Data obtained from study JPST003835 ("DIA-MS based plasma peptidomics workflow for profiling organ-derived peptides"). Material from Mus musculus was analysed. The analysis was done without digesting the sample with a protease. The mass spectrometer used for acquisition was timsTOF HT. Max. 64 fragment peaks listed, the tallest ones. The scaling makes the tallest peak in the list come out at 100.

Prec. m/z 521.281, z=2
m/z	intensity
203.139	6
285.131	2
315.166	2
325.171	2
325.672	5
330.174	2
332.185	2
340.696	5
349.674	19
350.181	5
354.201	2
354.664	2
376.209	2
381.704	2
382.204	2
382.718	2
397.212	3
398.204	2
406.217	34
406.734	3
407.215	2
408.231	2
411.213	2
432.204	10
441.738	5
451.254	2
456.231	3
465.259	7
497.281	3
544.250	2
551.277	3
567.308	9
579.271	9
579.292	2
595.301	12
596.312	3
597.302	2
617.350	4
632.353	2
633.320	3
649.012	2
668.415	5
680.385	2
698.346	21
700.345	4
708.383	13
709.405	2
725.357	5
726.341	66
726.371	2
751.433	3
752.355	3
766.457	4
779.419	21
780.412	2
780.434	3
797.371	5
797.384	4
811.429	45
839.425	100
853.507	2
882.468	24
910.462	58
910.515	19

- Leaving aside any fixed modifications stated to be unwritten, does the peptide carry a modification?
  None.

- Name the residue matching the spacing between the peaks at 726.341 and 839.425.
  The difference is 113.084, which corresponds to leucine or isoleucine (L/I), residue mass 113.084.

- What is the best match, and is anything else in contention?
  MGSRFFLAL, probability 99%

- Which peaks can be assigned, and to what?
  y2 203.139, b6-H2O++ 354.664, int. FFL 408.231, b7-H2O++ 411.213, b4 432.204, a5 551.277, b5 579.271, a6 698.346, b6 726.341, y6 766.457, a7 811.429, b7 839.425, a8 882.468, b8 910.462, y8 910.515

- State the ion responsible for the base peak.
  The peak at m/z 839.425 is the ion b7, which here means the first 7 residues (MGSRFFL), charge 1+.

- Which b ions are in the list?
  b4, b5, b6, b7 and b8.

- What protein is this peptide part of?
  Apolipoprotein C-II (Apoc2, Q05020), residues 1 to 9.

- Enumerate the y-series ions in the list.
  y2, y6 and y8.